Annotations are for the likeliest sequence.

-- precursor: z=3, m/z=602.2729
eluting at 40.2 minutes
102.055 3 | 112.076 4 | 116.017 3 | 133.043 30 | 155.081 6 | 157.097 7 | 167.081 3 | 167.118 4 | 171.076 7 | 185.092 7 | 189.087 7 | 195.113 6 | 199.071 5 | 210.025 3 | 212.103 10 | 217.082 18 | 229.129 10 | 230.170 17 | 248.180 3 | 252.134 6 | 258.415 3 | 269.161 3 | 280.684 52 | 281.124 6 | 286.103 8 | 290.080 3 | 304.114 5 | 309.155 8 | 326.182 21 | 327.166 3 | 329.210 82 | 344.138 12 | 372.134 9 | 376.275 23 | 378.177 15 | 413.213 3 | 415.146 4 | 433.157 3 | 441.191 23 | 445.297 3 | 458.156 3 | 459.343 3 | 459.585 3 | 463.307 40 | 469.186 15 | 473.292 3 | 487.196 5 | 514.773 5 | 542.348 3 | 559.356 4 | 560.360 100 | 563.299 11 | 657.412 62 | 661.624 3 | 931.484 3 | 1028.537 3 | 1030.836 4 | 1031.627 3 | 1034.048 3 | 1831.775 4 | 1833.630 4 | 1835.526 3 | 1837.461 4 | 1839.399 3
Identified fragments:
* 376.275 = y1 +K[+229.1629]
* 463.307 = y2 +S
* 560.360 = y3 +P
* 280.684 = y3 2+
* 657.412 = y4 +P
* 329.210 = y4 2+
* 931.484 = y7 +GGC[+57.0215]
* 1028.537 = y8 +P
* 514.773 = y8 2+
* 563.299 = y9 2+ +P
* 217.082 = b2 +TD
* 304.114 = b3 +S
* 433.157 = b4 +E
* 445.297 = y2-H2O
* 542.348 = y3-H2O
* 199.071 = b2-H2O
* 286.103 = b3-H2O
* 415.146 = b4-H2O
* 189.087 = a2
* 155.081 = internal PG
* 157.097 = internal SP-CO
* 167.081 = internal SP-H2O
* 167.118 = internal PP-CO
* 185.092 = internal SP
* 195.113 = internal PP
* 212.103 = internal PGG
* 252.134 = internal PPG
* 290.080 = internal EC[+57.0215]
* 309.155 = internal PPGG
* 372.134 = internal PGGC[+57.0215]
* 469.186 = internal PPGGC[+57.0215]
* 102.055 = immonium E
* 133.043 = immonium C(cam)
* 230.170 = intact tag
First choice: TDSEC[+57.0215]SPPGGC[+57.0215]PPSK[+229.1629] (0.99)
PTMs: carbamidomethylation on C5, carbamidomethylation on C11 and a TMT 6/10/11-plex tag on K15 | Formula: C70[13C]4H118N19[15N]O28S2 | Theoretical neutral mass: 1803.7970 Da | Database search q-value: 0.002 | Species: Mus musculus | Neutral mass: 1803.797 Da | Residues the ladder does not order: T1-D2, C5-S6, G9-C11

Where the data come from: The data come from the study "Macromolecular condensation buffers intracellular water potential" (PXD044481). Sample origin: Mus musculus. Protein cleavage by trypsin. Peptides were fragmented with HCD and the spectra were recorded on Q Exactive.